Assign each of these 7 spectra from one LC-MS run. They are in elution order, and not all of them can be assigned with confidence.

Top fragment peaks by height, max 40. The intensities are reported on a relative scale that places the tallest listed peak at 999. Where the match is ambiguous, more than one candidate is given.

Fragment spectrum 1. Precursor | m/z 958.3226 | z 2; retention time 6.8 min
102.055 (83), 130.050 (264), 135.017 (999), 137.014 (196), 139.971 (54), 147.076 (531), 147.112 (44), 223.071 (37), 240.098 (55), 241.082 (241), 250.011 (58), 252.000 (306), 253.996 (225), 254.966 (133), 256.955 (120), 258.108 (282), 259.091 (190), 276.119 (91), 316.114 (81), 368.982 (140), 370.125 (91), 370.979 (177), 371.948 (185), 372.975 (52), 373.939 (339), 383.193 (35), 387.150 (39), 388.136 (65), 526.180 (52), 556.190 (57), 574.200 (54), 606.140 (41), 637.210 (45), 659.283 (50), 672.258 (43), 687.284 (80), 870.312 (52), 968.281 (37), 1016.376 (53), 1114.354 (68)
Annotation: none
Likeliest peptide: no confident match

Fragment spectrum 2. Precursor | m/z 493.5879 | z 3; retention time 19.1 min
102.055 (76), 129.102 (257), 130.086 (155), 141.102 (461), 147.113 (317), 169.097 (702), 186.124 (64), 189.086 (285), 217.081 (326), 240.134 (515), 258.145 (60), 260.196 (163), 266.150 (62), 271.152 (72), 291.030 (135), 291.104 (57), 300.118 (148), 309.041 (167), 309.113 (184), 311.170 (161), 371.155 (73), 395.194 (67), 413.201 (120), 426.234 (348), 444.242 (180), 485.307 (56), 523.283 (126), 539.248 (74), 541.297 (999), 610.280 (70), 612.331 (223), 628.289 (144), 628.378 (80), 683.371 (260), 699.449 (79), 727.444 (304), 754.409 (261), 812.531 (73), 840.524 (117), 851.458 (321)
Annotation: 541.297 = y5, 169.097 = internal-AP, 240.134 = internal-APA, 141.102 = internal-AP-CO, 426.234 = y9++, 217.081 = b2, 851.458 = y9, 147.113 = y1, 189.086 = a2, 754.409 = y8, 683.371 = y7, 129.102 = y1-H2O, 612.331 = y6, 444.242 = y4, 311.170 = internal-APAA, 130.086 = y1-NH3, 300.118 = b3-H2O, 628.289 = b7, 523.283 = y5-H2O, 102.055 = imm E, 539.248 = b6-H2O, 371.155 = b4-H2O, 271.152 = y5++, 610.280 = b7-H2O, 395.194 = internal-PPAE, 266.150 = internal-APP, 258.145 = y2-H2O
Likeliest peptide: SETAPAAPAAAPPAEK (99%)

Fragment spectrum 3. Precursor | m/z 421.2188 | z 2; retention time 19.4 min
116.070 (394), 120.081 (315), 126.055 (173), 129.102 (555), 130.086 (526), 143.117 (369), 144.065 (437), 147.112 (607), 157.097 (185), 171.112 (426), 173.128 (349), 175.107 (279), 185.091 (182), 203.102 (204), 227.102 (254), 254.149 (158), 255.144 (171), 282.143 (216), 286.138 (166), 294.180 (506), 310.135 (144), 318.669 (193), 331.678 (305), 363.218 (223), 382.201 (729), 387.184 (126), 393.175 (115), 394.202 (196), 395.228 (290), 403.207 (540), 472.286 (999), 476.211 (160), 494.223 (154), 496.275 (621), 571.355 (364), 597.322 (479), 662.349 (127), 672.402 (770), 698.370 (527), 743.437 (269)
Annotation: 496.275 = y4, 147.112 = y1, 129.102 = y1-H2O, 698.370 = y6, 130.086 = y1-NH3, 294.180 = y2, 597.322 = y5, 144.065 = b1, 116.070 = a1, 120.081 = imm F, 395.228 = y3, 227.102 = b2-H2O
Likeliest peptide: (+42.01)-TTTTTFK (99%)
Looks chimeric with: VATVSLPR, charge 2, m/z 421.76; its peaks: 171.112 = b2, 472.286 = y4, 571.355 = y5, 672.402 = y6, 743.437 = y7

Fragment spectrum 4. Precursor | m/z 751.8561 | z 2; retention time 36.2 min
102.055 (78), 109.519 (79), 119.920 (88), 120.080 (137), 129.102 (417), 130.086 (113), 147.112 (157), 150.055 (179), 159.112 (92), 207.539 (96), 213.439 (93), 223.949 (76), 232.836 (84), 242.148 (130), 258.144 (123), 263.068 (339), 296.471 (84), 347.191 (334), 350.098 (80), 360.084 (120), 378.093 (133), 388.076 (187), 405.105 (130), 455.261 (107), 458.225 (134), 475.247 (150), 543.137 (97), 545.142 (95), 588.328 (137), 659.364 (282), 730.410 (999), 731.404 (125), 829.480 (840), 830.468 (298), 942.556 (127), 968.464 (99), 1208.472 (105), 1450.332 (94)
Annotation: none
Likeliest peptide: no reliable match

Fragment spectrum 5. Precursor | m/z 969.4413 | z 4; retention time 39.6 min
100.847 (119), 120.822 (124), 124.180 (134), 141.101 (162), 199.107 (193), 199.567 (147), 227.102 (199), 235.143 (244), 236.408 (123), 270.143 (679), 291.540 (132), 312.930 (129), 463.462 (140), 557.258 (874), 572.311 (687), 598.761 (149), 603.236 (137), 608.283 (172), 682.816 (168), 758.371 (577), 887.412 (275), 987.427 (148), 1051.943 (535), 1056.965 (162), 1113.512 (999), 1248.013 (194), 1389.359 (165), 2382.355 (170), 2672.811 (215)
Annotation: 1113.512 = y10, 557.258 = y10++, 572.311 = y5, 270.143 = internal-PAT, 758.371 = y7, 887.412 = y8, 235.143 = a2, 227.102 = internal-EP, 199.107 = internal-TP, 682.816 = y13-H2O++
Likeliest peptide: YVEPPEM(+15.99)IGPM(+15.99)RPEQFSDEVEPATPEEGEPATQR (55%); or anything else (45%)

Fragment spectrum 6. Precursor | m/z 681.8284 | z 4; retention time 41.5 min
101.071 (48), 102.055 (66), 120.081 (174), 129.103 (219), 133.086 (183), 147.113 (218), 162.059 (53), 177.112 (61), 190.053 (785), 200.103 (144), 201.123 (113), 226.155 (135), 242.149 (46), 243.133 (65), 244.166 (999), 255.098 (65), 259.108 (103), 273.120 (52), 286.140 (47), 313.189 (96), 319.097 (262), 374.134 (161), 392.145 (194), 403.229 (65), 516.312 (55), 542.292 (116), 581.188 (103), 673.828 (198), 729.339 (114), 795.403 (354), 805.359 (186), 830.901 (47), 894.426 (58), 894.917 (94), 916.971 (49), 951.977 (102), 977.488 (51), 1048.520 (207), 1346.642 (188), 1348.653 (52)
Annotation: 244.166 = y2, 190.053 = b1, 795.403 = y17++, 319.097 = b2, 129.103 = y1-H2O, 147.113 = y1, 1048.520 = y12, 392.145 = internal-EFD, 120.081 = imm F, 374.134 = internal-EFD-H2O, 200.103 = internal-GAA, 226.155 = y2-H2O, 542.292 = internal-PTSQK, 581.188 = b4, 951.977 = y20++, 313.189 = internal-LGAA, 102.055 = imm E, 243.133 = internal-LE, 255.098 = b2-CH4SO, 894.426 = y10, 162.059 = a1, 101.071 = imm Q, 286.140 = internal-DLG, 242.149 = internal-LGA
Likeliest peptide: (+42.01)-M(+15.99)EFDLGAALEPTSQKPGVGAGHGGDPK (90%)

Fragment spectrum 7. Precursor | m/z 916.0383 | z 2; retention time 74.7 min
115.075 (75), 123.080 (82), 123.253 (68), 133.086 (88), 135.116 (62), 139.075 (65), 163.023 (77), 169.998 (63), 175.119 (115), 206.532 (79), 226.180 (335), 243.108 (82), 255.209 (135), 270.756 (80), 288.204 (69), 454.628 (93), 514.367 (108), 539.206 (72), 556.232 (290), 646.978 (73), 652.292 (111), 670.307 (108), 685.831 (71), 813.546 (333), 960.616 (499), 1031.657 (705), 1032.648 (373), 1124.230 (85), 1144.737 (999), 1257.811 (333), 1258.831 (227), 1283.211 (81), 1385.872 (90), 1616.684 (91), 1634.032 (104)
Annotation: 1144.737 = y10, 1031.657 = y9, 960.616 = y8, 1257.811 = y11, 813.546 = y7, 556.232 = b5-H2O, 175.119 = y1, 514.367 = y4, 670.307 = b6-NH3, 1385.872 = y12, 243.108 = internal-NQ, 288.204 = y2
Likeliest peptide: ETTNQLLAFSLVLLLR (99%)

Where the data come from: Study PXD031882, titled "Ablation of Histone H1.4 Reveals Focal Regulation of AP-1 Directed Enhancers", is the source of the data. Origin (species): Homo sapiens. Perchloric acid extraction of acid-soluble proteins, TCA precipitation, trypsin digestion; nanoUPLC BEH C18, 70 min gradient; top-10 DDA on Q Exactive Plus or Q-Tof; yeast ADH digest spike-in for quantitation. The sample: material: cells; extract: acid-soluble proteins (perchloric acid); strain: UL3 (osteosarcoma); genotype: wild type (parental). Cleavage enzyme: trypsin. Fragmentation technique: HCD.